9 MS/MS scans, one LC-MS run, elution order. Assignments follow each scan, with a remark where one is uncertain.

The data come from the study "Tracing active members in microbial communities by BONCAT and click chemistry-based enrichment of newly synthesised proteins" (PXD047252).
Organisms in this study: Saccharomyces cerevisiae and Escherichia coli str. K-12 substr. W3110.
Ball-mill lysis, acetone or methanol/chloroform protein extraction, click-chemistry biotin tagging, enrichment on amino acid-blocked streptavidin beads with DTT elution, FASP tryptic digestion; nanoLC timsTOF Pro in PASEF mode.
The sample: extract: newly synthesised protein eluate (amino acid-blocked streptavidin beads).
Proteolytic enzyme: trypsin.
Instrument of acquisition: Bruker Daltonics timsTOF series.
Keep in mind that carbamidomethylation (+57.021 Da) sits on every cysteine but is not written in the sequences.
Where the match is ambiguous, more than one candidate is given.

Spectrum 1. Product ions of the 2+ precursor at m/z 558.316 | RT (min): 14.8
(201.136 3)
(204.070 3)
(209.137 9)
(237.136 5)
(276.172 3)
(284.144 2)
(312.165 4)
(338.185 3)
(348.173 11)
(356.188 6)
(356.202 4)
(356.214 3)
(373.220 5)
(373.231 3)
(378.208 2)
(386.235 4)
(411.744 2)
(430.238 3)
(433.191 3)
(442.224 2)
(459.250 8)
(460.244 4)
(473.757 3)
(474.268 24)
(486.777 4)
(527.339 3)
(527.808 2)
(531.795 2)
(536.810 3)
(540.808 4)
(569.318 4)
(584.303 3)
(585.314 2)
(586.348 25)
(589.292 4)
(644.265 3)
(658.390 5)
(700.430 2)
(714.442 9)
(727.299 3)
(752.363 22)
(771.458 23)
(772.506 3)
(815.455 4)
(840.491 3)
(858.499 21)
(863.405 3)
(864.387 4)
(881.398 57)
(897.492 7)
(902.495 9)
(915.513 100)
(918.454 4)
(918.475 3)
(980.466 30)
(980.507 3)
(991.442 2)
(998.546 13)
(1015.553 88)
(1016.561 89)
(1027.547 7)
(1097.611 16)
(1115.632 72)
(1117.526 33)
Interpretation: VTGSGKKPWR - near certain, 99%
Monoisotopic mass: 1114.6247 Da; Matched intensity: 46%; Backbone bonds with an ion: 7 of 9; Organism: Escherichia coli; Observed mass: 1114.617 Da
Annotated peaks: y6(2+) = 386.235, y4-NH3 = 569.318, y4 = 586.348, b7 = 658.390, y5 = 714.442, y6 = 771.458, y7-H2O = 840.491, y7 = 858.499, y8-H2O = 897.492, y8 = 915.513, y9-H2O = 998.546, y9 = 1016.561, precursor = 1115.632

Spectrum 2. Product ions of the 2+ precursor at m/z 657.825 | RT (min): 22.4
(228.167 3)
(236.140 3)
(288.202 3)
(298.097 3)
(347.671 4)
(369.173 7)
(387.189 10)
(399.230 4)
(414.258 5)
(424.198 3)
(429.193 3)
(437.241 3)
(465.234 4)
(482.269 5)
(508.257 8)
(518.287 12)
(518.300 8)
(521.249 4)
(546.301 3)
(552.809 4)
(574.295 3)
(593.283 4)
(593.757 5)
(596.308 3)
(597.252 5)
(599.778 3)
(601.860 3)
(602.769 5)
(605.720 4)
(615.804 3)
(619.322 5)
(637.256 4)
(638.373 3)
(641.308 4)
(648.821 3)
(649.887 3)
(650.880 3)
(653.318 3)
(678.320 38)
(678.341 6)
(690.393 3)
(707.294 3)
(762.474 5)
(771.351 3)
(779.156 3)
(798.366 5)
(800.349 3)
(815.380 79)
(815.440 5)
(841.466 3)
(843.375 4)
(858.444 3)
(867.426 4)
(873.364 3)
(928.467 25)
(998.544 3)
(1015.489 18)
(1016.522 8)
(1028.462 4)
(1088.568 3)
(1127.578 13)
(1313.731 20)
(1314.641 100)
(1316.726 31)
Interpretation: GELSIHCTELR - near certain, 99%
Monoisotopic mass: 1313.6398 Da; Matched intensity: 57%; Backbone bonds with an ion: 6 of 10; Observed mass: 1313.635 Da
Annotated peaks: y2 = 288.202, b4-H2O = 369.173, b4 = 387.189, y3-H2O = 399.230, b5-H2O = 482.269, y8(2+) = 508.257, y4 = 518.287, b6-H2O = 619.322, precursor-H2O(2+) = 648.821, y5 = 678.320, y6-NH3 = 798.366, y6 = 815.380, y7 = 928.467, y8 = 1015.489, precursor = 1314.641

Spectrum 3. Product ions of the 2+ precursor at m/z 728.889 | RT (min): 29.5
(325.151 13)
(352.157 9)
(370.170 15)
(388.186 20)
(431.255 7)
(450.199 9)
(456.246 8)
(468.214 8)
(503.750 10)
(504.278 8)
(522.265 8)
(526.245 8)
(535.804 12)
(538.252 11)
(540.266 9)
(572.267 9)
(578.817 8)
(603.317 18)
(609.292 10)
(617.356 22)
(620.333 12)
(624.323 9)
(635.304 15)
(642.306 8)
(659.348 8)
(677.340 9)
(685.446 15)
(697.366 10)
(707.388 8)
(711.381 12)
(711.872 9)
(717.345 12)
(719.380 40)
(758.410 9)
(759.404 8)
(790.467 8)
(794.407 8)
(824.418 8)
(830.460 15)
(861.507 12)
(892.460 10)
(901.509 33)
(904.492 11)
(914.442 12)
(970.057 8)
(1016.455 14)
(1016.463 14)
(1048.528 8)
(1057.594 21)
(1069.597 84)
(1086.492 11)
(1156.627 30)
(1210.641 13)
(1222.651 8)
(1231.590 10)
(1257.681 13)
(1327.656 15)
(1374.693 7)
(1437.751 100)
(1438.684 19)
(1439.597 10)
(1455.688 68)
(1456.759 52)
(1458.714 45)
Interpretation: QATSPAANVLETVR - near certain, 99%
Monoisotopic mass: 1455.7682 Da; Matched intensity: 28%; Backbone bonds with an ion: 7 of 13; Organism: Escherichia coli; Observed mass: 1455.763 Da
Annotated peaks: b4-H2O = 370.170, b4 = 388.186, int NVLE = 456.246, b5-NH3 = 468.214, y4 = 504.278, b6-H2O = 538.252, y11(2+) = 578.817, b7-H2O = 609.292, y5 = 617.356, y12-H2O(2+) = 620.333, y7 = 830.460, y8 = 901.509, y10 = 1069.597, y11 = 1156.627, y12 = 1257.681

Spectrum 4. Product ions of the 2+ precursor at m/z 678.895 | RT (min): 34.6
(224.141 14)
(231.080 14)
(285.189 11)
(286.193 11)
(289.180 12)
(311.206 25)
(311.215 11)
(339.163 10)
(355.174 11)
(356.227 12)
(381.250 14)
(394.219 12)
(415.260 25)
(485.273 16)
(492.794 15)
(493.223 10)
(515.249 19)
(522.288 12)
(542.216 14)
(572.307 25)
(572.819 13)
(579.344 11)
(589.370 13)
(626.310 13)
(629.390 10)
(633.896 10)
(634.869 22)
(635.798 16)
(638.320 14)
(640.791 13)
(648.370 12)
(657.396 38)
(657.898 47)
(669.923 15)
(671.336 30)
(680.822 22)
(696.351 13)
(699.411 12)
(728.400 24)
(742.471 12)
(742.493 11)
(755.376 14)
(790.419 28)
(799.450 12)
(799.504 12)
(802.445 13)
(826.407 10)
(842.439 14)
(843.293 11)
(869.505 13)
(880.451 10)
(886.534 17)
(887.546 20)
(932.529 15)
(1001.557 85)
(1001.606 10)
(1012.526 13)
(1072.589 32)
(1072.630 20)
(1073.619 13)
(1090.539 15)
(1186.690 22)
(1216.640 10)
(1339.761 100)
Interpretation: K(carb)LADSGLNIIAAK - likely, 70%; alternatively (carb)-KLADSGLNIIAAK - long shot, 15%
Organism: Escherichia coli; Observed mass: 1355.775 Da
Annotated peaks for the first candidate: b2 = 285.189, b3 = 356.227, y6 = 629.390, b7 = 728.400, y7 = 742.493, y8 = 799.504, b8 = 842.439, y9-NH3 = 869.505, y9 = 886.534, y10 = 1001.557, y11 = 1072.589

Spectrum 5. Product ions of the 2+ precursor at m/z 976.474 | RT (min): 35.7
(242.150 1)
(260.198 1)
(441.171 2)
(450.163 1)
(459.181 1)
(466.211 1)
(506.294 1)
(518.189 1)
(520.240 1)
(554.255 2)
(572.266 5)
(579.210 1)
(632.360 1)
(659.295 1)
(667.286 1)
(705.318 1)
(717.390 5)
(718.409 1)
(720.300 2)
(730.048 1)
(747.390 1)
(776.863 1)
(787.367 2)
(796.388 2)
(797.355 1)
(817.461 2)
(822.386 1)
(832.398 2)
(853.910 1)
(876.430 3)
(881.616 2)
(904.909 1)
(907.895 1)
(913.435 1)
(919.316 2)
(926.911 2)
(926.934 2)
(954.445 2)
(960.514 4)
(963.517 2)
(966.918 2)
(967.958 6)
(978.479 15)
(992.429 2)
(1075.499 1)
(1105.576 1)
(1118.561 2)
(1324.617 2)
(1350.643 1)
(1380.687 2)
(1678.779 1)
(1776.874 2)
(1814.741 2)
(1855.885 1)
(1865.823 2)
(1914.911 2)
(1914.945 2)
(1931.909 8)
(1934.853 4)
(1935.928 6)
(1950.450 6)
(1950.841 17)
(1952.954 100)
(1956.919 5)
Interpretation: GGTGDAISGFEGSVPNPYVK - very likely, 90%
Monoisotopic mass: 1950.9323 Da; Matched intensity: 13%; Backbone bonds with an ion: 6 of 19; Organism: Escherichia coli; Observed mass: 1950.933 Da
Annotated peaks: b6-H2O = 441.171, b6 = 459.181, y4 = 506.294, b7-H2O = 554.255, b7 = 572.266, b8 = 659.295, y6 = 717.390, y14(2+) = 747.390, y9 = 960.514, precursor-NH3(2+) = 967.958, b11 = 992.429, y13 = 1380.687

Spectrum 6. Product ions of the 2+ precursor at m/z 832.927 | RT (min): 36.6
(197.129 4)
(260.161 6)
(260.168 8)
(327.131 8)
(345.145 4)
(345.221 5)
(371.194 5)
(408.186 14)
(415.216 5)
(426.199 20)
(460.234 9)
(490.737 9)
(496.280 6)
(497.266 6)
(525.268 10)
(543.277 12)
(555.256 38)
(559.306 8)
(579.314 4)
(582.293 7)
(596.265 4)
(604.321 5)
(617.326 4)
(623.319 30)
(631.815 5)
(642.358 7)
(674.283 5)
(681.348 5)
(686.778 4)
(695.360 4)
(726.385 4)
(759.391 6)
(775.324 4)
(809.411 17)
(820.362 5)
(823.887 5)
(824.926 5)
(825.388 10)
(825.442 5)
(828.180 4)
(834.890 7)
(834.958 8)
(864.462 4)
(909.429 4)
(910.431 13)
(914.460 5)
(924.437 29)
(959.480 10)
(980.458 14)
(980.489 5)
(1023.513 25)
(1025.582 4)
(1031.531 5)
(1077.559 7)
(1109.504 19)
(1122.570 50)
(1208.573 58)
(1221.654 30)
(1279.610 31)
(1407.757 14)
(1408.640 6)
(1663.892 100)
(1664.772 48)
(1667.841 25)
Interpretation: EQSVVVVDSVYDAVR - near certain, 99%
Monoisotopic mass: 1663.8417 Da; Matched intensity: 32%; Backbone bonds with an ion: 9 of 14; Organism: Escherichia coli; Observed mass: 1663.839 Da
Annotated peaks: b3-H2O = 327.131, b3 = 345.145, y3 = 345.221, b4-H2O = 426.199, b5-H2O = 525.268, b5 = 543.277, y5 = 623.319, b6 = 642.358, y13-H2O(2+) = 695.360, y14-H2O(2+) = 759.391, y7 = 809.411, y8 = 924.437, y9 = 1023.513, y10 = 1122.570, y11 = 1221.654, y13 = 1407.757

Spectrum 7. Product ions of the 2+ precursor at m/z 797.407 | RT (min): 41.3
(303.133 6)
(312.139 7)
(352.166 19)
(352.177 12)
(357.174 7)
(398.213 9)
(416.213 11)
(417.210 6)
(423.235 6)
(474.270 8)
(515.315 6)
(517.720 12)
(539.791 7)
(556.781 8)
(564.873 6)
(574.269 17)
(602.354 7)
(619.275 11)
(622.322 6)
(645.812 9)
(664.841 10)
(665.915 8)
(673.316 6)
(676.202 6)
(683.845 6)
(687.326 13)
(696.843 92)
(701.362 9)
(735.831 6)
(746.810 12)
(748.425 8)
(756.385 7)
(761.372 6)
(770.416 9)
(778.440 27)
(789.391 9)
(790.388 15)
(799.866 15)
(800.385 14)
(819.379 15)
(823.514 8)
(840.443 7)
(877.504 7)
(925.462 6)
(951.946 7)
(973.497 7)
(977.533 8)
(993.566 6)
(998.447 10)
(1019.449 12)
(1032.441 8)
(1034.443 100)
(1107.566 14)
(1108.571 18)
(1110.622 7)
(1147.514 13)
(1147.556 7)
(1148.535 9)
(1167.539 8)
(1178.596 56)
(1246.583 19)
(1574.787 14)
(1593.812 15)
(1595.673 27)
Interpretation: SSQLADDVYEVVLR - likely, 80%
Observed mass: 1592.799 Da
Annotated peaks: b3 = 303.133, b4 = 416.213, y12-H2O(2+) = 701.362, y6 = 778.440, y7 = 877.504, y9 = 1107.566, y9 M+1 = 1108.571, y10 = 1178.596, precursor = 1593.812

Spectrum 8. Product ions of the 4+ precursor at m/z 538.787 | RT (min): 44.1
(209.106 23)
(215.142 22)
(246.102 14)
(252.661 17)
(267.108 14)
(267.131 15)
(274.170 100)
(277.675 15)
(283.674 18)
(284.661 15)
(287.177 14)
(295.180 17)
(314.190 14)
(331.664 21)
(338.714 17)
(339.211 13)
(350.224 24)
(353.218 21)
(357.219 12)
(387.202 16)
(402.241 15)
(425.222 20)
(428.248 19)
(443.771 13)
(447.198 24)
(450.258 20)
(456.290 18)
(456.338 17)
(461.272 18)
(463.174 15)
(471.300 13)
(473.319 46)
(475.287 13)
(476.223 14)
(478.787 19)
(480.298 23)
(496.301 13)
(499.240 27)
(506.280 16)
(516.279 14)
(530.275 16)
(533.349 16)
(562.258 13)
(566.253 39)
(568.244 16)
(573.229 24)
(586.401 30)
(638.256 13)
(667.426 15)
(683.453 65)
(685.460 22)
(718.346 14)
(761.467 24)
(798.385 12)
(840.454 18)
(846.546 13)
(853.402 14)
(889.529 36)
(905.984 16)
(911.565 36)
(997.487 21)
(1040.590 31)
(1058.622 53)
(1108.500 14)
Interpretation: TIEEFNAVAHELDPIVAKR - likely, 80%
Observed mass: 2151.119 Da
Annotated peaks: b2 = 215.142, y3-NH3 = 357.219, y8(2+) = 456.290, y4 = 473.319, y5 = 586.401, y6 = 683.453, y15(2+) = 840.454, y8 = 911.565, y9 = 1040.590

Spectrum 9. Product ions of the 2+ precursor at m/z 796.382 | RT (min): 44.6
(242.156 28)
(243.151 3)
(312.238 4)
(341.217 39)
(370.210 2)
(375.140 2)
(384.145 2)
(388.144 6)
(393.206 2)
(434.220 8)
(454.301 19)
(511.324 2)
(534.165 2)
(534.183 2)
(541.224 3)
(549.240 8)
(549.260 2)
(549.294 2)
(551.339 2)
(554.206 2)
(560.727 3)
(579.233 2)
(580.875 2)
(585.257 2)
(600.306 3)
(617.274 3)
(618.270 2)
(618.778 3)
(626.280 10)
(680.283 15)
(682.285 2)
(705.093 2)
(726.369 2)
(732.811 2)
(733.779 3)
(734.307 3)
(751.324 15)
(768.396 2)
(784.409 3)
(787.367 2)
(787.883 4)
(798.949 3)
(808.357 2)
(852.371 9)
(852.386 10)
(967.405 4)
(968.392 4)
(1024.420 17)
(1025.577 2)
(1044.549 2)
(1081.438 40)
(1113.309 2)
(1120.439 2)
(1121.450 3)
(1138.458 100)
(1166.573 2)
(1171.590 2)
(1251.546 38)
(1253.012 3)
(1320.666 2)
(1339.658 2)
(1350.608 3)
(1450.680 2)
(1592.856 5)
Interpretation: (carb)-VVVLGGGDTAMDCVR - very likely, 90%
Monoisotopic mass: 1590.7494 Da; Matched intensity: 73%; Backbone bonds with an ion: 11 of 14; Observed mass: 1590.749 Da
Annotated peaks: b3 = 341.217, y3 = 434.220, b4 = 454.301, b5 = 511.324, y10(2+) = 541.224, y4 = 549.240, y11-H2O(2+) = 560.727, y12-H2O(2+) = 617.274, y12(2+) = 626.280, y5 = 680.283, y6-NH3 = 734.307, y6 = 751.324, precursor-H2O(2+) = 787.367, precursor-NH3(2+) = 787.883, y7 = 852.371, y8 = 967.405, y9 = 1024.420, y10 = 1081.438, y11-H2O = 1120.439, y11-NH3 = 1121.450, y11 = 1138.458, y12 = 1251.546, y13 = 1350.608